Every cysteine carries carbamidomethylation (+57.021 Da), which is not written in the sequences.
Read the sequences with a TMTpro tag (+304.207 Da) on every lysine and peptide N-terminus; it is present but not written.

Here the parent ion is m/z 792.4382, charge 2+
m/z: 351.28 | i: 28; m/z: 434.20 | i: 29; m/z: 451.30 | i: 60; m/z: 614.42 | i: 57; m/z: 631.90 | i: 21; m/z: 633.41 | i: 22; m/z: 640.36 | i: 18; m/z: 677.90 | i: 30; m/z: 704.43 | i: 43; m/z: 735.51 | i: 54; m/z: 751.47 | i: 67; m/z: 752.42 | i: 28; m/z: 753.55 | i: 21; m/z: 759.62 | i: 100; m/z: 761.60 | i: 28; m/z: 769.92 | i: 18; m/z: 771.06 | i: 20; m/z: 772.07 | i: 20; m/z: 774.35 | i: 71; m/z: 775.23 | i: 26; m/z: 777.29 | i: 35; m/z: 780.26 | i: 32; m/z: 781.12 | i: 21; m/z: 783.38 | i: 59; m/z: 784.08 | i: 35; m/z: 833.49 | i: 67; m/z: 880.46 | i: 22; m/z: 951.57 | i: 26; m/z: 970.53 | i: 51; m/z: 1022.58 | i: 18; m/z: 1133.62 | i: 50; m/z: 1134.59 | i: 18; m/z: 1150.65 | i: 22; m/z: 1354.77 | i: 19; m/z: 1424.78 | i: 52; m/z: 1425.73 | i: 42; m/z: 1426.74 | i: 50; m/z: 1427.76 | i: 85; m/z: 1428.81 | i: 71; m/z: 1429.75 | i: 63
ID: EQAAEHYK 99%
Elemental formula: C58[13C]14H112N14[15N]4O21 | Calculated monoisotopic mass: 1582.8601 Da | Matched intensity: 40% | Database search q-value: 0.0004 | Protein's organism: Homo sapiens | Order not shown by the fragments: none
Peak identities:
451.30	y1
614.42	y2
751.47	y3
880.46	y4
951.57	y5
1022.58	y6
1150.65	y7
434.20	b1
633.41	b3
704.43	b4
833.49	b5
970.53	b6
1133.62	b7
783.38	precursor-H2O++
752.42	y3 isotope
1134.59	b7 isotope

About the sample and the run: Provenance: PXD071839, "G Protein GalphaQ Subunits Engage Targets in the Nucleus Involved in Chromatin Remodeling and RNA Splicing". Sample species: Homo sapiens. The sample: strain: HEK293A; material: cells; extract: streptavidin pulldown of biotinylated proteins; multiplexed conditions: Galphaq(Q209L)-TurboID, Galphaq(wild type)-TurboID, TurboID-CaaX control. Digestion of the proteins employed trypsin. Fragment spectra were generated by CID and measured on Orbitrap Fusion. Low-resolution MS/MS; allow 0.5 m/z on fragment masses.